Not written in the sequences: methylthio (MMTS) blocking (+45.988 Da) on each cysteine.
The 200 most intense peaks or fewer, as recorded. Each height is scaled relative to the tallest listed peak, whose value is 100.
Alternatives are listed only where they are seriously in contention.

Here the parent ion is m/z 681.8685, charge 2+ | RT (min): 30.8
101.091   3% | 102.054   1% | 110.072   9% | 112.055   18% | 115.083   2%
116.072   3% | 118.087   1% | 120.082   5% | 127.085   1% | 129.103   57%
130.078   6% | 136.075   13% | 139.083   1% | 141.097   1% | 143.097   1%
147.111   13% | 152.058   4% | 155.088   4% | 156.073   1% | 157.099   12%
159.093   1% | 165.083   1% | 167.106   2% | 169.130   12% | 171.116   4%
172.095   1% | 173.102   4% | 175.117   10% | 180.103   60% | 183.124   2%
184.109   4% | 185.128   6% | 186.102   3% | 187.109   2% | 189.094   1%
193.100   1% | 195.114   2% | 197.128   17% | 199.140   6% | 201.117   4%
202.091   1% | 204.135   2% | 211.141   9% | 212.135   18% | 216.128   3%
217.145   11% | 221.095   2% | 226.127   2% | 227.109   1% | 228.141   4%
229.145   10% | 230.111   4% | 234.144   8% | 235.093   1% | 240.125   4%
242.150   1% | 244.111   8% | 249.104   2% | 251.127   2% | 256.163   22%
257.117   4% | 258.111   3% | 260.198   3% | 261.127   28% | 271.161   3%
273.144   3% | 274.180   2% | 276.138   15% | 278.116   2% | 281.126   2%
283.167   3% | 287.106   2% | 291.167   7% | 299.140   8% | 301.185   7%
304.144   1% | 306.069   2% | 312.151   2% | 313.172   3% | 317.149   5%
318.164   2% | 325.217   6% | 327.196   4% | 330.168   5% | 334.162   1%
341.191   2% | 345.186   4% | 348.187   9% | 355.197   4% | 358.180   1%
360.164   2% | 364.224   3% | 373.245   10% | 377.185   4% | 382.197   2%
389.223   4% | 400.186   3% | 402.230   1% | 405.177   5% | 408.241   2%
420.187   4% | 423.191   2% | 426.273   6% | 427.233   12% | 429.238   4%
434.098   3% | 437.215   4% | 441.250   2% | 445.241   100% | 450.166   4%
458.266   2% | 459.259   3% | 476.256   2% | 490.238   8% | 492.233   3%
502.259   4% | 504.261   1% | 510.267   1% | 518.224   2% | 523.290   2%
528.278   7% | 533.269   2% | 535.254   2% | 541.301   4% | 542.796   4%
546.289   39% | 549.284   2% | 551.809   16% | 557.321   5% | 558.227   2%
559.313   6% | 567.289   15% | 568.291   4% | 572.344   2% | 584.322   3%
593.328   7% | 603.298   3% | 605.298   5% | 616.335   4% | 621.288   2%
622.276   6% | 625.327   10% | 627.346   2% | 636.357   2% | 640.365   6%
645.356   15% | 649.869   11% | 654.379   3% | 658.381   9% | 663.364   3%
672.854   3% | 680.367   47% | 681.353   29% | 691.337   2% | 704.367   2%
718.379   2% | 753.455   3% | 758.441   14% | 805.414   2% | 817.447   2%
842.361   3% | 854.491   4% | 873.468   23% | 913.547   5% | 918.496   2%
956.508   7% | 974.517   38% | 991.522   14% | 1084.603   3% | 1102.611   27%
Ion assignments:
- 147.111: y1+ +K
- 234.144: y2+ +S
- 291.167: y3+ +G
- 348.187: y4+ +G
- 445.241: y5+ +P
- 546.289: y6+ +T
- 645.356: y7+ +V
- 758.441: y8+ +L
- 873.468: y9+ +D
- 974.517: y10+ +T
- 1102.611: y11+ +K
- 551.809: y11++
- 625.327: y12++ +M[+15.9949]
- 261.127: b2+ +IM[+15.9949]
- 389.223: b3+ +K
- 605.298: b5+ +TD
- 718.379: b6+ +L
- 817.447: b7+ +V
- 918.496: b8+ +T
- 129.103: y1-H2O+
- 427.233: y5-H2O+
- 528.278: y6-H2O+
- 627.346: y7-H2O+
- 956.508: y10-H2O+
- 1084.603: y11-H2O+
- 593.328: y12-CH4SO++
- 197.128: b2-CH4SO+
- 426.273: b4-CH4SO+
- 541.301: b5-CH4SO+
- 654.379: b6-CH4SO+
- 753.455: b7-CH4SO+
- 649.869: precursor-CH4SO++
- 330.168: internal-TDL
- 355.197: internal-VTPG
- 377.185: internal-M[+15.9949]KT
- 429.238: internal-TDLV
Peptide: IM[+15.9949]KTDLVTPGGSK
Chance of being right: 0.99
Modified residues: oxidation on M2 | Elemental formula: C58H103N15O20S | Intensity explained: 43% | Backbone bonds with an ion: 12 of 12

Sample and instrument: The sample under study is from Solanum tuberosum. Proteolytic enzyme: trypsin. The mass spectrometer used for acquisition was Q Exactive.